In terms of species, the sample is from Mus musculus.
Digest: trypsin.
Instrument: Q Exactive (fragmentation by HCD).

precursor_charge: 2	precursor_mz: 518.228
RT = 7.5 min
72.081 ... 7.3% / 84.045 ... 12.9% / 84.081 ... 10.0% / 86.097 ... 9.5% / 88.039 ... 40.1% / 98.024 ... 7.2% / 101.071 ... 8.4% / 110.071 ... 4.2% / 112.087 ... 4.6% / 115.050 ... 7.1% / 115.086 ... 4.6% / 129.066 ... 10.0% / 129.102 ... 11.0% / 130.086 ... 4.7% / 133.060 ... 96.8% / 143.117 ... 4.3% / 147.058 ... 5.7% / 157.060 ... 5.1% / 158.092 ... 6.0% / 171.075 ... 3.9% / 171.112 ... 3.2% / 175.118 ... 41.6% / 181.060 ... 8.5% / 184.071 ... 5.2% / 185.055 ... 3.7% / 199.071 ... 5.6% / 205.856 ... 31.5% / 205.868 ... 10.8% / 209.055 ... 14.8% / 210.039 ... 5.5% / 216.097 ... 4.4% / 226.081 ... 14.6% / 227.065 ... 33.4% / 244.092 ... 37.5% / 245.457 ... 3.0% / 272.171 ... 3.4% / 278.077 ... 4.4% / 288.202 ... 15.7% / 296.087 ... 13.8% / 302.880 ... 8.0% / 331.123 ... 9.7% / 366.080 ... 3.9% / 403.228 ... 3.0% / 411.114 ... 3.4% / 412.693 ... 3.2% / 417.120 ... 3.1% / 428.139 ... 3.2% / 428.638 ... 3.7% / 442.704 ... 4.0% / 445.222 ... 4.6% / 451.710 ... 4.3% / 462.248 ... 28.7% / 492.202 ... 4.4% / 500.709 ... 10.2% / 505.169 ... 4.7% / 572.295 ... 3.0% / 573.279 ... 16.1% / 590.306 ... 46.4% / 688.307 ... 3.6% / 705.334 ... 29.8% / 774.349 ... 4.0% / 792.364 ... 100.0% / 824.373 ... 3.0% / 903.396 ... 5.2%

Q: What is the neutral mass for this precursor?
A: It is 1034.441 Da, since (m/z − 1.00728) × 2 gives that value.

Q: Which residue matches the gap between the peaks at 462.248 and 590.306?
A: The peaks are 128.058 apart, matching glutamine (Q) with residue mass 128.059.

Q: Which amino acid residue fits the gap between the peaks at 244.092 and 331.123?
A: They sit 87.031 apart, and that matches serine (S) (residue mass 87.032).

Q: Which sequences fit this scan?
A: DQSDQC[Propionamide]LR (0.90)

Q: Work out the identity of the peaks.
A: 792.364 y6, 590.306 y4, 175.118 y1, 88.039 a1, 244.092 b2, 227.065 b2-NH3, 705.334 y5, 462.248 y3, 573.279 y4-NH3, 288.202 y2, 226.081 b2-H2O, 84.045 immonium Q-NH3, 331.123 b3, 86.097 immonium L/I, 101.071 immonium Q, 158.092 y1-NH3, 903.396 y7-NH3, 505.169 int(SDQC[Propionamide]), 445.222 y3-NH3, 112.087 immonium R-NH3, 216.097 a2, 451.710 y7-H2O++, 774.349 y6-H2O, 688.307 y5-NH3, 428.139 b4-H2O, 572.295 y4-H2O

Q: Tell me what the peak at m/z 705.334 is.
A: The peak at m/z 705.334 comes from y5, that is, the last 5 residues (DQCLR), charge 1+.

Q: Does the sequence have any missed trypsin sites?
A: There are none.

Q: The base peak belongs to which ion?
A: The identity of the m/z 792.364 peak is y6: the last 6 residues (SDQCLR), charge 1+.

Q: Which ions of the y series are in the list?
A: y1, y2, y3, y4, y5 and y6.